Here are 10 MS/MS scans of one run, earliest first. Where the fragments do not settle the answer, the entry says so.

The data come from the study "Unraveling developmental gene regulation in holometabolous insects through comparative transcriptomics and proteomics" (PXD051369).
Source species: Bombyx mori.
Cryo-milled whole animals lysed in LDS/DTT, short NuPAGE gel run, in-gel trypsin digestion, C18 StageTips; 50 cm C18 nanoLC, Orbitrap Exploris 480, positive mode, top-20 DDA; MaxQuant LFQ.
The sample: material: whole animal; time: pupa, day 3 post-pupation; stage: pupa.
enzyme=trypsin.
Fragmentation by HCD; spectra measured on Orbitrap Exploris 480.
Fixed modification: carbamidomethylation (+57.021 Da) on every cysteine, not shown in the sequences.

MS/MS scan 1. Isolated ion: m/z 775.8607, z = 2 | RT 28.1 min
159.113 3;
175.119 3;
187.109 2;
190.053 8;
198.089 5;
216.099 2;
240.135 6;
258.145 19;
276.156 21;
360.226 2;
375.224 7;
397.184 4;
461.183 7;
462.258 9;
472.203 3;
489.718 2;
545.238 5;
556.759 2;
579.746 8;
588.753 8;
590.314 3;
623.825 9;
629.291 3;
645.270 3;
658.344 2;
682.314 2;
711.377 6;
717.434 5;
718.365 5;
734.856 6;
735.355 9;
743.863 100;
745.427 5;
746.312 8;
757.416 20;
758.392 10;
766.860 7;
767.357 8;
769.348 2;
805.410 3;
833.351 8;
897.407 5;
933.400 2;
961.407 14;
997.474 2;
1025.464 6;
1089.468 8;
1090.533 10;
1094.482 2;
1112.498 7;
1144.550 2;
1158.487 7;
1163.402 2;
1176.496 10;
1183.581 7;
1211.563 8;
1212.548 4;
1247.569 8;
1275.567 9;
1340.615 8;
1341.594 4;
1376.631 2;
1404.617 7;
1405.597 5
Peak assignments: y2+ = 276.156 | y3+ = 375.224 | y4+ = 462.258 | y5+ = 590.314 | y6+ = 718.365 | y7+ = 805.410 | y10+ = 1090.533 | y11++ = 623.825 | b1+ = 190.053 | b3+ = 461.183 | b5+ = 645.270 | b6+ = 746.312 | b7+ = 833.351 | b8+ = 961.407 | b9+ = 1089.468 | b9++ = 545.238 | b10+ = 1176.496 | b10++ = 588.753 | b11+ = 1275.567 | b12+ = 1404.617 | y2-H2O+ = 258.145 | b3-CH4SO+ = 397.184 | b6-CH4SO+ = 682.314 | b7-CH4SO+ = 769.348 | b8-CH4SO+ = 897.407 | b8-H2O++ = 472.203 | b9-CH4SO+ = 1025.464 | b10-CH4SO+ = 1112.498 | b10-H2O+ = 1158.487 | b10-H2O++ = 579.746 | b11-CH4SO+ = 1211.563 | b12-CH4SO+ = 1340.615 | a11+ = 1247.569 | precursor-CH4SO++ = 743.863 | precursor-H2O++ = 766.860 | precursor-NH3++ = 767.357 | internal-SV-CO = 159.113 | internal-SV = 187.109 | internal-SQ-H2O = 198.089 | internal-SQ = 216.099 | internal-PSTSQQ = 629.291
Proposed peptides:
  [+42.0106]-M[+15.9949]DRPSTSQQSVEK (0.99)
Backbone bonds with an ion: 11 of 12; Order taken from the database: P4-S5

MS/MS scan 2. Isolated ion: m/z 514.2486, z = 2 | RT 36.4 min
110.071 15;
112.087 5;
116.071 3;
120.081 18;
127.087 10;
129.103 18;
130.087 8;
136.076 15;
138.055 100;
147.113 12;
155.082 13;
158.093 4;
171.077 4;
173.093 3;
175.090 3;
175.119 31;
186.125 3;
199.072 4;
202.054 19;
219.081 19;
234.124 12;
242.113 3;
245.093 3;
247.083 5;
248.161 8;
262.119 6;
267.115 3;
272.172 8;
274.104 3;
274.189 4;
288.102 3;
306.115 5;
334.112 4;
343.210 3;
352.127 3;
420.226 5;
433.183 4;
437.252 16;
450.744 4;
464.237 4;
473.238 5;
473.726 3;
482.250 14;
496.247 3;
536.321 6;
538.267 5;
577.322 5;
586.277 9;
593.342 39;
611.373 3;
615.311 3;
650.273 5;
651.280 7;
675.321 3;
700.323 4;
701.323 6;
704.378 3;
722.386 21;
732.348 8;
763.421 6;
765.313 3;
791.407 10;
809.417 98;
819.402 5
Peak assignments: y1+ = 175.119 | y2+ = 274.189 | y3+ = 437.252 | y4+ = 536.321 | y5+ = 593.342 | y6+ = 722.386 | y7+ = 809.417 | b2+ = 219.081 | b3+ = 306.115 | y1-NH3+ = 158.093 | y3-NH3+ = 420.226 | y6-H2O+ = 704.378 | y7-H2O+ = 791.407 | b2-CH4SO+ = 155.082 | b3-CH4SO+ = 242.113 | b3-H2O+ = 288.102 | precursor-CH4SO++ = 482.250 | internal-SEG = 274.104 | R-NH3 immonium = 112.087 | Y immonium = 136.076
Proposed peptides:
  AM[+15.9949]SEGVYVR (0.99)
Backbone bonds with an ion: 7 of 8; Order taken from the database: A1-M2

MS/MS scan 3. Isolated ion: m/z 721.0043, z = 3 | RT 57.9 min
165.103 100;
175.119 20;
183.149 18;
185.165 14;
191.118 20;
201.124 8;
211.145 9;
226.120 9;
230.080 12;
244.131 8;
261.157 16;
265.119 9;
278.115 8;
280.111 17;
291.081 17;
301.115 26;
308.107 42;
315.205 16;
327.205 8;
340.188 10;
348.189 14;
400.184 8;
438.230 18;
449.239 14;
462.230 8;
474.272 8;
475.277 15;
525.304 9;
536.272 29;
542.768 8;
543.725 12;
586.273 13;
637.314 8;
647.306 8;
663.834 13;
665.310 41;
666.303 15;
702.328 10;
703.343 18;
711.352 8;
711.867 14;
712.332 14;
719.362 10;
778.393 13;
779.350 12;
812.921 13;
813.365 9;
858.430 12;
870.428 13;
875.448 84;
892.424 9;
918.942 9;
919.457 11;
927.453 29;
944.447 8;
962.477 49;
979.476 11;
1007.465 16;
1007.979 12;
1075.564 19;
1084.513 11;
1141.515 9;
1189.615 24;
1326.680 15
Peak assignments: y2+ = 261.157 | y3+ = 348.189 | y4+ = 449.239 | y5+ = 536.272 | y6+ = 665.310 | y7+ = 778.393 | y8+ = 875.448 | y8++ = 438.230 | y9+ = 962.477 | y10+ = 1075.564 | y11+ = 1189.615 | y12+ = 1326.680 | y12++ = 663.834 | y15++ = 812.921 | y16++ = 870.428 | y17++ = 927.453 | y18++ = 1007.465 | b2+ = 308.107 | b9++ = 543.725 | b14++ = 813.365 | y2-NH3+ = 244.131 | y6-H2O+ = 647.306 | y8-NH3+ = 858.430 | y13-NH3++ = 719.362 | y17-NH3++ = 918.942 | a2+ = 280.111 | internal-PI-CO = 183.149 | internal-LS = 201.124 | internal-PI = 211.145 | internal-NDA = 301.115 | internal-PIE = 340.188 | internal-NDAV = 400.184
Proposed peptides:
  FCNDAVQHNLSPIESTSNK (0.99)
Backbone bonds with an ion: 15 of 18; Order taken from the database: A5-Q7, N18-K19

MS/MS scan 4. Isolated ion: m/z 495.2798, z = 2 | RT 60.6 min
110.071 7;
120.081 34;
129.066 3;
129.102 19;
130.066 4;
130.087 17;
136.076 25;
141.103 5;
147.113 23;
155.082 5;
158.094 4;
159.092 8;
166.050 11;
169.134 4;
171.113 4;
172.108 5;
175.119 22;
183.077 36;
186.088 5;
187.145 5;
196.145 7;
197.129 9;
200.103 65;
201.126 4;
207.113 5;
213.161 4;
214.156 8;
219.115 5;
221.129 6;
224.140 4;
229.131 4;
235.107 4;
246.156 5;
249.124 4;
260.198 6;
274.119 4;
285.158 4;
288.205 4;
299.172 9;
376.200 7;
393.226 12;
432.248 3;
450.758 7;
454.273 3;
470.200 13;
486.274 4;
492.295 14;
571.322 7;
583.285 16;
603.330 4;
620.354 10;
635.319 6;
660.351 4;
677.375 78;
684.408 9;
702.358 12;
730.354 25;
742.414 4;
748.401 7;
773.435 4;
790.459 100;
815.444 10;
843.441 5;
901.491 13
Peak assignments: y1+ = 175.119 | y2+ = 246.156 | y3+ = 393.226 | y4+ = 492.295 | y5+ = 620.354 | y6+ = 677.375 | y7+ = 790.459 | b2+ = 200.103 | b8+ = 815.444 | y1-NH3+ = 158.094 | y2-NH3+ = 229.131 | y3-NH3+ = 376.200 | y5-NH3+ = 603.330 | y6-NH3+ = 660.351 | y7-NH3+ = 773.435 | y8-NH3+ = 901.491 | b2-NH3+ = 183.077 | a2+ = 172.108 | precursor-H2O++ = 486.274 | internal-LG = 171.113 | internal-GQ = 186.088 | internal-FA = 219.115 | internal-GQV = 285.158 | internal-QLG = 299.172 | F immonium = 120.081
Proposed peptides:
  AQLGQVFAR (0.99)
Backbone bonds with an ion: 7 of 8; Order taken from the database: A1-Q2

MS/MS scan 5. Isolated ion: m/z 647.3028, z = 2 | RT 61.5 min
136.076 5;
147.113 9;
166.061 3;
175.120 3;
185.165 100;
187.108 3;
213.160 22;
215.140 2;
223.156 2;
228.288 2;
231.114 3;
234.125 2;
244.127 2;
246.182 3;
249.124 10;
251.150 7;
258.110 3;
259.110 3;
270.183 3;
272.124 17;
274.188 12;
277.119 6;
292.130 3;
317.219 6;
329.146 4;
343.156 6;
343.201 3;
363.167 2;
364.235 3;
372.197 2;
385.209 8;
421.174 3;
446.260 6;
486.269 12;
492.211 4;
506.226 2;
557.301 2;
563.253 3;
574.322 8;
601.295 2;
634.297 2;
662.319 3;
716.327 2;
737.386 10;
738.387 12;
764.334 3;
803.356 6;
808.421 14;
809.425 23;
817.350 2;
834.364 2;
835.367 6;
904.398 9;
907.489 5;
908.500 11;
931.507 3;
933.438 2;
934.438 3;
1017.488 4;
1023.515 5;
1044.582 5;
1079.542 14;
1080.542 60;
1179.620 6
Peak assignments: y1+ = 175.120 | y2+ = 274.188 | y4+ = 486.269 | y5+ = 601.295 | y6+ = 716.327 | y7+ = 803.356 | y8+ = 904.398 | y9+ = 1017.488 | b2+ = 277.119 | b2-H2O+ = 259.110 | b3-H2O+ = 372.197 | a2+ = 249.124
Proposed peptides:
  EFLTSDDPDVR (0.90)
Backbone bonds with an ion: 8 of 10; Order taken from the database: E1-F2, P8-D9
Looks chimeric with: LVGDVAYQEAVK [z=2] - y1+ = 147.113 | b2+ = 213.160 | y2+ = 246.182 | b3+ = 270.183 | y3+ = 317.219 | b4+ = 385.209 | y4+ = 446.260 | y5+ = 574.322 | y6+ = 737.386 | y7+ = 808.421 | y8+ = 907.489 | y10+ = 1079.542

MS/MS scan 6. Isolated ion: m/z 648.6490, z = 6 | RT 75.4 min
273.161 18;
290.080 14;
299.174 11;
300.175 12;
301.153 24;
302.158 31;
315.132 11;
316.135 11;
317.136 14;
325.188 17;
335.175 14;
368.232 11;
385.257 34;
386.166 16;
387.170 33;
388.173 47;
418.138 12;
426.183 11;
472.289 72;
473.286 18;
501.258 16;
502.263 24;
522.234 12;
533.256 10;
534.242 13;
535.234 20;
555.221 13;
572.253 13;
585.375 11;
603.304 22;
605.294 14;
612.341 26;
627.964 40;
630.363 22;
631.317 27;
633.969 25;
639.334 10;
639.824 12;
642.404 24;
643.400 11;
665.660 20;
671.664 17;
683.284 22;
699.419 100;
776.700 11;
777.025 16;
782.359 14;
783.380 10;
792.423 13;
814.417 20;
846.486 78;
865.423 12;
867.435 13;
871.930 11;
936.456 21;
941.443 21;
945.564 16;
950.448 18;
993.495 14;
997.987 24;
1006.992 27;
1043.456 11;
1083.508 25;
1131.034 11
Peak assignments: y3+ = 385.257 | y4+ = 472.289 | y5+ = 585.375 | y6+ = 642.404 | y7+ = 699.419 | y8+ = 846.486 | y9+ = 945.564 | y9++ = 473.286 | y15++ = 814.417 | b5+ = 572.253 | y3-NH3+ = 368.232 | b5-NH3+ = 555.221 | b6-NH3+ = 683.284 | a3+ = 317.136 | internal-VQA = 299.174 | internal-PQV = 325.188 | internal-PPAC = 426.183
Proposed peptides:
  SCPQVQAPEHSHHQLHDASLPPACEQVFGGISPLR (0.90)
Backbone bonds with an ion: 9 of 34; Order taken from the database: S1-V5, Q6-L20, P21-Q26, P33-R35

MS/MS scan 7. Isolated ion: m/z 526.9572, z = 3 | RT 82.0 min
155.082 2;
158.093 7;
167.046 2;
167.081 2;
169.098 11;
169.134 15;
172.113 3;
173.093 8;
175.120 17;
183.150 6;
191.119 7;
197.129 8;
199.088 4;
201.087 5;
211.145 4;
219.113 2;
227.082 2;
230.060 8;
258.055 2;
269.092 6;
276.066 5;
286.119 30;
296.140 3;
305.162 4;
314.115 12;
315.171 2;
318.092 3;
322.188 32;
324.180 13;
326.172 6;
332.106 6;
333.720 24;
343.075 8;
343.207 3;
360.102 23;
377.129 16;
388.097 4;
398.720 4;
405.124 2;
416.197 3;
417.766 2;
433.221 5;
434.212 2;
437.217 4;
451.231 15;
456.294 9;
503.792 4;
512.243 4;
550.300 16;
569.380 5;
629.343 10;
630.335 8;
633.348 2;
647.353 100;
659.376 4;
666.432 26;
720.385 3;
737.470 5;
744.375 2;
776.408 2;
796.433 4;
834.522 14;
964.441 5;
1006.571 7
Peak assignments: y1+ = 175.120 | y5+ = 659.376 | y6+ = 796.433 | y6++ = 398.720 | y8+ = 1006.571 | y8++ = 503.792 | y11++ = 633.348 | b2+ = 201.087 | y1-NH3+ = 158.093 | b12-H2O++ = 629.343 | a2+ = 173.093
Proposed peptides:
  AELGTTPLHLELER (0.90)
Backbone bonds with an ion: 6 of 13; Order taken from the database: A1-E2, G4-T6, P7-L8, L10-E13

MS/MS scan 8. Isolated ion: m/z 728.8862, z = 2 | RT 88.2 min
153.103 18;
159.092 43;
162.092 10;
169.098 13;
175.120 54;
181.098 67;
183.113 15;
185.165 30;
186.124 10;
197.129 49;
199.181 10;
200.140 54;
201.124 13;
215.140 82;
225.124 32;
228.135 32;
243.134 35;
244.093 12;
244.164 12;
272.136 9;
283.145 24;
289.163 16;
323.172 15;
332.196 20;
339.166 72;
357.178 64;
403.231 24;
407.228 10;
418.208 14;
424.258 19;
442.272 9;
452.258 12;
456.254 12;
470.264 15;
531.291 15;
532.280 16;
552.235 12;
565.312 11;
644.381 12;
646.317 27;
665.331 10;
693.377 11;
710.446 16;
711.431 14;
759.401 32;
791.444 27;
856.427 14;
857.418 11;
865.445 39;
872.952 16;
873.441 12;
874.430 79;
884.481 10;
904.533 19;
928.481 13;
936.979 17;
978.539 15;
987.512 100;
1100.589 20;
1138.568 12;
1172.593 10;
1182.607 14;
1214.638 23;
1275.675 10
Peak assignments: y3+ = 332.196 | y4+ = 403.231 | y5+ = 532.280 | y6+ = 646.317 | y7+ = 759.401 | y8+ = 874.430 | y9+ = 987.512 | y10+ = 1100.589 | y11+ = 1214.638 | b2+ = 243.134 | b3+ = 357.178 | b4+ = 470.264 | y2-H2O+ = 200.140 | y2-NH3+ = 201.124 | b2-H2O+ = 225.124 | b3-H2O+ = 339.166 | a2+ = 215.140 | internal-IN = 228.135 | internal-NE = 244.093
Proposed peptides:
  EINILDINEANAK (0.99)
Backbone bonds with an ion: 9 of 12; Order taken from the database: E1-I2, N11-K13

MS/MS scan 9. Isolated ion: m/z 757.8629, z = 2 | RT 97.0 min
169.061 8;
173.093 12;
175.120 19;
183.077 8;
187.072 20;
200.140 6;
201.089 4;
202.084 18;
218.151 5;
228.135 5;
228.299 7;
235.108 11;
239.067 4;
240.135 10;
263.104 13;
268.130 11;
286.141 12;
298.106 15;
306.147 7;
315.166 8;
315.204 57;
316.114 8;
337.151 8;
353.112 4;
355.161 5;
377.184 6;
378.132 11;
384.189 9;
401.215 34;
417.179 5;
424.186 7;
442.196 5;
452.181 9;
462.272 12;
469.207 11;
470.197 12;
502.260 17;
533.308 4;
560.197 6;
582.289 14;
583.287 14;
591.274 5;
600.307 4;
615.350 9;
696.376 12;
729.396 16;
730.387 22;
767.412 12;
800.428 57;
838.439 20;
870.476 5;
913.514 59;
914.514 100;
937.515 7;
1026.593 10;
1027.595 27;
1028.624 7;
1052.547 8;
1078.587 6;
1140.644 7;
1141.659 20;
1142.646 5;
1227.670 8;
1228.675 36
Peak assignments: y2+ = 218.151 | y3+ = 315.204 | y4+ = 462.272 | y5+ = 533.308 | y6+ = 696.376 | y7+ = 767.412 | y8+ = 838.439 | y9+ = 937.515 | y10+ = 1052.547 | y11++ = 600.307 | b2+ = 201.089 | b3+ = 316.114 | y2-H2O+ = 200.140 | b2-H2O+ = 183.077 | b3-H2O+ = 298.106 | b5-H2O+ = 560.197 | a2+ = 173.093 | internal-AAY = 306.147 | internal-AAYA = 377.184 | internal-DFD = 378.132
Proposed peptides:
  EADFDVAAYAFPAK (0.99)
Backbone bonds with an ion: 11 of 13; Order taken from the database: E1-A2, A13-K14
Looks chimeric with: EGVSNIIANLTPER [z=2] - y1+ = 175.120 | b2+ = 187.072 | b3+ = 286.141 | y3+ = 401.215 | y4+ = 502.260 | y5+ = 615.350 | y6+ = 729.396 | y7+ = 800.428 | y8+ = 913.514 | y9+ = 1026.593 | y10+ = 1140.644 | y11+ = 1227.670

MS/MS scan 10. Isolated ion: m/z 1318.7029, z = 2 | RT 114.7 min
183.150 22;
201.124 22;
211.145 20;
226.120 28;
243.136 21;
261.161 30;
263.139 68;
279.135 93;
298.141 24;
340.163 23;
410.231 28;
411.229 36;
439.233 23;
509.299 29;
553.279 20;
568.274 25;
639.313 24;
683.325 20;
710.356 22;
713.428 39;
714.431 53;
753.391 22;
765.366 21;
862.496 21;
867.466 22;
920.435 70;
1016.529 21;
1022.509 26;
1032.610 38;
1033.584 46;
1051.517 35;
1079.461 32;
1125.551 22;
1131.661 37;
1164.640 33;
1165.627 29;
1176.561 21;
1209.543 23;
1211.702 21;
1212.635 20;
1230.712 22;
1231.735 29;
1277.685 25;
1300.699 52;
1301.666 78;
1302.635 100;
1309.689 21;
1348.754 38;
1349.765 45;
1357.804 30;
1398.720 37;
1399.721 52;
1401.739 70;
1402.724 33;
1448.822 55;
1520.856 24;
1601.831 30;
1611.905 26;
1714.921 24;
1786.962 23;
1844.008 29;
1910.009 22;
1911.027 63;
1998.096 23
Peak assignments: y10+ = 1125.551 | y14+ = 1601.831 | y15+ = 1714.921 | y24++ = 1212.635 | precursor-H2O++ = 1309.689
Proposed peptides:
  LVPGGGAVEAALSIYLENFATTLSSR (0.60)